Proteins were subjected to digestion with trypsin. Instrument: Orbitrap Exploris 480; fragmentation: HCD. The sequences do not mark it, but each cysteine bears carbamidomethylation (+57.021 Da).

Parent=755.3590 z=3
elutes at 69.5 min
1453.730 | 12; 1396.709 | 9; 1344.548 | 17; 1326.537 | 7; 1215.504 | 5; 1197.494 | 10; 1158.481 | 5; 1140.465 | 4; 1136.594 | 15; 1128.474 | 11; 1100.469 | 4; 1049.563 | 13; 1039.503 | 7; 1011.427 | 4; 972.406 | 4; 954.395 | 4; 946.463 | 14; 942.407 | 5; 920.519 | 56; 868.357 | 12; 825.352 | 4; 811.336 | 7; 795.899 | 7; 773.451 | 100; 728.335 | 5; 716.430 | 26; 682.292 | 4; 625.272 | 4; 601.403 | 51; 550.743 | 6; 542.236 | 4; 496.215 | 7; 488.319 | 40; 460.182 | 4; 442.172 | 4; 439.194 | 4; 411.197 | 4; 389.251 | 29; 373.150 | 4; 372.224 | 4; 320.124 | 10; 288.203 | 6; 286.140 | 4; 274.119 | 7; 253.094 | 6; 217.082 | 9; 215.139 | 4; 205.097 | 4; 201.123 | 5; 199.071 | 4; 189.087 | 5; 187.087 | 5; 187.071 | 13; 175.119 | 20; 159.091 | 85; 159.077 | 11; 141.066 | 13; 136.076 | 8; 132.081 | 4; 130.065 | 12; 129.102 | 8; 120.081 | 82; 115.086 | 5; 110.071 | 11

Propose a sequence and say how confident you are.
ADWSVDHGPYSEFGDLVTLR
How sure: 0.99
Next best: none close

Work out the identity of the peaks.
110.07	imm. H
120.08	imm. F
136.08	imm. Y
159.08	a(2)+
159.09	imm. W
175.12	y(1)+
187.07	b(2)+
189.09	int. SE-CO
199.07	int. SE-H2O
201.12	int. VT
205.10	int. FG
215.14	int. TL
217.08	int. SE
253.09	int. DH
274.12	int. WS
286.14	int. GDL
288.20	y(2)+
320.12	int. FGD
372.22	y(3)-NH3+
373.15	b(3)+
389.25	y(3)+
439.19	int. SVDH
442.17	b(4)-H2O+
460.18	b(4)+
488.32	y(4)+
601.40	y(5)+
716.43	y(6)+
773.45	y(7)+
795.90	y(14)++
811.34	b(7)+
868.36	b(8)+
920.52	y(8)+
946.46	y(17)++
1039.50	y(18)++
1049.56	y(9)+
1128.47	b(10)+
1136.59	y(10)+
1197.49	b(11)-H2O+
1215.50	b(11)+
1326.54	b(12)-H2O+
1344.55	b(12)+
1396.71	y(12)+
1453.73	y(13)+

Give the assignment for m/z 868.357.
m/z 868.357: b(8)+, the first 8 residues (ADWSVDHG), charge 1+.

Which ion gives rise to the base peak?
Ion y(7)+ is the peak at m/z 773.451: the last 7 residues (GDLVTLR), charge 1+.

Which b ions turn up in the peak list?
b2, b3, b4, b7, b8, b10, b11 and b12.